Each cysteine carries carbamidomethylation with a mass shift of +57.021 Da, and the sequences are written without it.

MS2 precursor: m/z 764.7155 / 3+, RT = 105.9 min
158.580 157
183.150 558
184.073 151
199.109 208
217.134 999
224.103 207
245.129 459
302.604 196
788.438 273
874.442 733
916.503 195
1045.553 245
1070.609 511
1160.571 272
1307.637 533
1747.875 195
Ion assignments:
| m/z | ion |
|---|---|
| 217.134 | internal PF-28 |
| 874.442 | y14^2+ |
| 1307.637 | y10 |
| 245.129 | internal PF |
| 788.438 | y6 |
| 1160.571 | y9 |
| 1045.553 | y8 |
| 199.109 | internal PT |
| 916.503 | y7 |
| 1747.875 | y14 |
Suggested sequence: VGSGPFPTELFDEQGEWLRK
How sure: 90%
Precursor mass error: +1.1 ppm
Share of listed intensity explained: 70%
Bonds covered: 6 of 19
Measured neutral mass: 2291.125 Da

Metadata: Material from Microbacterium sp. was analysed. Recorded for this sample: strain: Viu2A. The protease here was trypsin. Instrument for these spectra: Q Exactive HF.